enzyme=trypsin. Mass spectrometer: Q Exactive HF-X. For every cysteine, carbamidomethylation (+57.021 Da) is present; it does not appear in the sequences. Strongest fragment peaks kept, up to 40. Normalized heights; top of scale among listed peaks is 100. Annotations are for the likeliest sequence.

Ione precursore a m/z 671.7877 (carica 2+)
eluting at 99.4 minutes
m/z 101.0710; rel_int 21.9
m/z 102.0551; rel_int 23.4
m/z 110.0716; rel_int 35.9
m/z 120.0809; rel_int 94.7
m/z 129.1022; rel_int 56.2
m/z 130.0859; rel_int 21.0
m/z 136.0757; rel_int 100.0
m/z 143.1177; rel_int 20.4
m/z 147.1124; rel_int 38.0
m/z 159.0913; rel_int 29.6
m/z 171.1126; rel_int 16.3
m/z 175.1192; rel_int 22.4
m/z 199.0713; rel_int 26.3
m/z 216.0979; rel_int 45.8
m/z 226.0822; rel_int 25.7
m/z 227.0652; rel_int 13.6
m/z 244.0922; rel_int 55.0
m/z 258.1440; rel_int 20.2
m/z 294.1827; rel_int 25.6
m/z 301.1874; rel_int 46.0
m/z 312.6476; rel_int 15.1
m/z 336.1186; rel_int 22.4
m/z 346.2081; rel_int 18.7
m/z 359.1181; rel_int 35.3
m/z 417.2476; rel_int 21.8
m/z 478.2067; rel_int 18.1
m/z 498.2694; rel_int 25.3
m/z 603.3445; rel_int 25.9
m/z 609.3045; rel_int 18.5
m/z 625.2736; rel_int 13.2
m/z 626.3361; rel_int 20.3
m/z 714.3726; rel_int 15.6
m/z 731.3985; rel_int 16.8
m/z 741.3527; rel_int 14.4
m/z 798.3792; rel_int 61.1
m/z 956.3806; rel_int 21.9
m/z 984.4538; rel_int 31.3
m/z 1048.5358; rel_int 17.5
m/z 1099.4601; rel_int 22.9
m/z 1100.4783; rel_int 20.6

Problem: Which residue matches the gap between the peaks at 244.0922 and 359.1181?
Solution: The gap is 115.0259, which matches aspartate (D), residue mass 115.0269.

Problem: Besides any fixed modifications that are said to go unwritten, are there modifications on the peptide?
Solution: No, none.

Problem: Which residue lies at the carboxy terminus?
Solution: K, that is, lysine.

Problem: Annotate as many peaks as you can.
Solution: 120.08 is immonium F, 798.38 is y7, 129.10 is y1-18, 244.09 is b2, 216.10 is a2, 147.11 is y1, 359.12 is b3, 984.45 is y8, 159.09 is immonium W, 226.08 is b2-18, 294.18 is y2, 498.27 is y4, 102.06 is immonium E, 101.07 is immonium Q, 130.09 is y1-17, 626.34 is y5, 609.30 is y5-17, 741.35 is y6, 227.07 is b2-17

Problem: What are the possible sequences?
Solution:
1. NEDWGDQGFFK (99%)

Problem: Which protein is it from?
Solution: Cathepsin B-like cysteine proteinase (DPMN_021154, A0A9D4SAV5, Dreissena polymorpha), residues 304 to 314 (not unique: other genes encoding it, 1).

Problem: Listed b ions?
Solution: b2 and b3.

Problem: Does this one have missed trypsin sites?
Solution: None.

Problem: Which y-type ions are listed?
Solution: y1, y2, y4, y5, y6, y7 and y8.